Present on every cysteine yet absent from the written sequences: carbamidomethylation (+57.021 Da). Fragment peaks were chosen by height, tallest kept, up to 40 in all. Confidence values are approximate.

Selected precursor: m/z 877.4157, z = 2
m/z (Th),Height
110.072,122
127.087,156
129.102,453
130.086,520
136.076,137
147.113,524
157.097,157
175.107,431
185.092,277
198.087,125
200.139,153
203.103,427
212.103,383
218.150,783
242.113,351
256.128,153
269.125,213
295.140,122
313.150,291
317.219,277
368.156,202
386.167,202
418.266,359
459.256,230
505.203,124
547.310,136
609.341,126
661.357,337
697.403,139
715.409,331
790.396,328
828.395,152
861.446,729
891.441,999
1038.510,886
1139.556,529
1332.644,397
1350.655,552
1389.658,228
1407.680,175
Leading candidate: TTGSGPNTFTENETVAK (prob. 0.99)
Modifications: none | Elemental formula: C73H116N20O30 | Theoretical neutral mass: 1752.8166 Da | Precursor mass error: +0.1 ppm | Intensity explained: 78% | Backbone bonds with an ion: 13 of 16 | Neutral mass: 1752.817 Da | Specificity: one end was not made by the enzyme | Stretches of unproven order: G3-S4, P6-N7
Assignments: y1 +K 147.113 | y2 +A 218.150 | y3 +V 317.219 | y4 +T 418.266 | y5 +E 547.310 | y6 +N 661.357 | y7 +E 790.396 | y8 +T 891.441 | y9 +F 1038.510 | y10 +T 1139.556 | y12 +PN 1350.655 | y13 +G 1407.680 | b2 +TT 203.103 | y1-H2O 129.102 | y1-NH3 130.086 | y2-H2O 200.139 | y12-H2O 1332.644 | y13-H2O 1389.658 | b2-H2O 185.092 | b3-H2O 242.113 | b5-H2O 386.167 | a2 175.107 | internal-PN 212.103 | internal-GPN 269.125 | internal-PNT-H2O 295.140 | internal-PNT 313.150

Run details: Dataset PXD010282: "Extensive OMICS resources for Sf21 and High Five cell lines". The study's record names Spodoptera frugiperda and Trichoplusia ni. Sample conditions: strain: Sf21; material: cells; extract: tryptic peptides, high pH reversed-phase prefractionated; method: MaxQuant Andromeda peak list, HCD FTMS. Digestion enzyme: trypsin. Where isotope peaks gave a fragment's charge, it was converted to its singly charged m/z.